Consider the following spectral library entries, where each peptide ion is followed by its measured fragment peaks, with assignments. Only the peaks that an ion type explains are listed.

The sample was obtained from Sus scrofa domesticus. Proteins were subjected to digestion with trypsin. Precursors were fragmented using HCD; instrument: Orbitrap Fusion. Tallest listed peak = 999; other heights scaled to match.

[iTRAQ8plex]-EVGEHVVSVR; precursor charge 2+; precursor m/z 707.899
-----
• {110.071, 191} <immonium H>
• {157.096, 32} <VG internal>
• {158.093, 59} <y1-NH3>
• {175.119, 474} <y1>
• {187.108, 46} <VS internal>
• {209.140, 44} <HV-CO internal>
• {237.135, 63} <HV internal>
• {257.161, 40} <y2-NH3>
• {274.187, 73} <y2>
• {324.130, 83} <GEH internal>
• {336.202, 34} <HVV internal>
• {344.193, 62} <y3-NH3>
• {348.710, 29} <y6 2+>
• {361.220, 183} <y3>
• {406.256, 105} <a1>
• {419.722, 29} <b5-H2O 2+>
• {423.197, 122} <VGEH internal>
• {428.725, 571} <b5 2+>
• {434.250, 999} <b1>
• {443.262, 34} <y4-NH3>
• {460.288, 196} <y4>
• {478.259, 206} <b6 2+>
• {505.325, 87} <a2>
• {527.794, 58} <b7 2+>
• {533.320, 207} <b2>
• {559.357, 150} <y5>
• {562.303, 138} <b8-H2O 2+>
• {571.312, 42} <b8 2+>
• {590.341, 82} <b3>
• {679.393, 49} <y6-NH3>
• {696.416, 459} <y6>
• {698.894, 105} <p-H2O 2+>
• {719.383, 340} <b4>
• {807.442, 31} <y7-H2O>
• {825.461, 79} <y7>
• {828.447, 81} <a5>
• {856.443, 253} <b5>
• {864.470, 27} <y8-H2O>
• {865.454, 39} <y8-NH3>
• {882.480, 570} <y8>
• {927.516, 33} <a6>
• {955.508, 116} <b6>
• {963.532, 34} <y9-H2O>
• {964.530, 40} <y9-NH3>
• {981.548, 746} <y9>
• {1054.579, 59} <b7>
• {1123.600, 50} <b8-H2O>
-----
ID confidence: very strong, 99%

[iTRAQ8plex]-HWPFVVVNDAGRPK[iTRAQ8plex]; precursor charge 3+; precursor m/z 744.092
-----
• {110.072, 249} <immonium H>
• {159.092, 226} <immonium W>
• {314.678, 77} <b2 2+>
• {344.197, 355} <PFV internal>
• {363.205, 88} <b3 2+>
• {414.272, 407} <a1>
• {416.767, 269} <y5 2+>
• {431.207, 92} <WPF internal>
• {436.736, 160} <b4 2+>
• {442.267, 999} <b1>
• {451.316, 193} <y1>
• {486.272, 118} <b5 2+>
• {548.367, 353} <y2>
• {600.352, 285} <a2>
• {628.347, 325} <b2>
• {630.368, 80} <y9 2+>
• {679.907, 65} <y10 2+>
• {801.964, 270} <y12 2+>
• {832.527, 389} <y5>
• {895.011, 68} <y13 2+>
• {895.506, 89} <y13 2+ isotope>
• {947.557, 118} <y6>
• {971.522, 65} <b5>
• {1061.597, 344} <y7>
• {1160.667, 380} <y8>
• {1259.732, 294} <y9>
• {1358.785, 134} <y10>
• {1505.866, 84} <y11>
• {1602.927, 405} <y12>
-----
ID confidence: very strong, 99%

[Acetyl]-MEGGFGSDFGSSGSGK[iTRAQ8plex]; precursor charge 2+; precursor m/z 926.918
-----
• {146.063, 198} <a1>
• {174.059, 348} <b1>
• {244.094, 461} <EGG internal>
• {262.118, 137} <GGF internal>
• {303.100, 396} <b2>
• {342.112, 130} <b3-H2O>
• {360.123, 910} <b3>
• {399.130, 139} <b4-H2O>
• {407.151, 120} <FGSD internal>
• {417.143, 999} <b4>
• {451.313, 943} <y1>
• {508.336, 421} <y2>
• {595.366, 172} <y3>
• {652.387, 504} <y4>
• {739.419, 485} <y5>
• {826.451, 211} <y6>
• {883.479, 629} <y7>
• {1030.551, 441} <y8>
• {1145.582, 195} <y9>
• {1289.613, 183} <y11>
-----
ID confidence: very strong, 99%

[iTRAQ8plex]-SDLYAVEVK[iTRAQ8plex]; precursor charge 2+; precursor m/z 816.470
-----
• {136.076, 222} <immonium Y>
• {392.241, 196} <b1>
• {451.314, 854} <y1>
• {489.258, 95} <b2-H2O>
• {507.267, 999} <b2>
• {550.382, 230} <y2>
• {592.350, 87} <a3>
• {620.352, 474} <b3>
• {661.412, 72} <y3-H2O>
• {679.428, 134} <y3>
• {778.489, 87} <y4>
• {783.417, 528} <b4>
• {807.459, 72} <p-H2O 2+>
• {836.439, 73} <b5-H2O>
• {849.522, 107} <y5>
• {854.453, 559} <b5>
• {953.521, 272} <b6>
• {1012.573, 73} <y6>
• {1064.543, 73} <b7-H2O>
• {1082.559, 336} <b7>
• {1181.633, 119} <b8>
-----
ID confidence: very strong, 99%